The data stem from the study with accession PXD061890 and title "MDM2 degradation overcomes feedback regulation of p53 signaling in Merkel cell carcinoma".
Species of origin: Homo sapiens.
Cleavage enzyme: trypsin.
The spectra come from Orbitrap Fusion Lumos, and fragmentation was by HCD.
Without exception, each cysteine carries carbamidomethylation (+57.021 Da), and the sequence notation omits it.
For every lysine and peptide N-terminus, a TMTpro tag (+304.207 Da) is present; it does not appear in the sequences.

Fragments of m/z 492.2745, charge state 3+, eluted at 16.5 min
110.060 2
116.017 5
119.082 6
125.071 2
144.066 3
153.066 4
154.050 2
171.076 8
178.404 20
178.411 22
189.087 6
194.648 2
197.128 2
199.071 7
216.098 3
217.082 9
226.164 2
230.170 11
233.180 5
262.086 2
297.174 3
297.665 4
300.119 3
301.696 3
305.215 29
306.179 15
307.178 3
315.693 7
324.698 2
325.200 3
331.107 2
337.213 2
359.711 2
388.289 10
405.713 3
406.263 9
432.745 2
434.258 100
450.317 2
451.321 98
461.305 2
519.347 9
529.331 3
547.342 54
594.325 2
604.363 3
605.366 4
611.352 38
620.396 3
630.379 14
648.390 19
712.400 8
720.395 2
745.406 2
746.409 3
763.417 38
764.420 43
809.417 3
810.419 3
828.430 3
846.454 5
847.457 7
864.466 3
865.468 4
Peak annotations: int(TD-CO) = 189.087 | int(TD-H2O) = 199.071 | int(TD) = 217.082 | y1(2+) = 226.164 | int(TC) = 262.086 | y2-NH3(2+) = 297.665 | tag ion = 305.215 | y2(2+) = 306.179 | a1 = 406.263 | b1 = 434.258 | y1 = 451.321 | a2 = 519.347 | b2-H2O = 529.331 | b2 = 547.342 | y2-NH3 = 594.325 | y2 = 611.352 | a3 = 620.396 | b3-H2O = 630.379 | b3 = 648.390 | y3 = 712.400 | b4-H2O = 745.406 | b4 = 763.417 | y4-H2O = 809.417 | b5-H2O = 846.454 | b5 = 864.466
Proposed peptides:
1. ELTDTCK - 0.99
Modifications: only the fixed ones; Molecular formula: C50[13C]14H109N11[15N]4O21S; Matched intensity: 69%; Bonds covered: 6 of 6; Protein: SWI/SNF complex subunit SMARCC1 (SMARCC1, Q92922); Location: 840-846; Species: Homo sapiens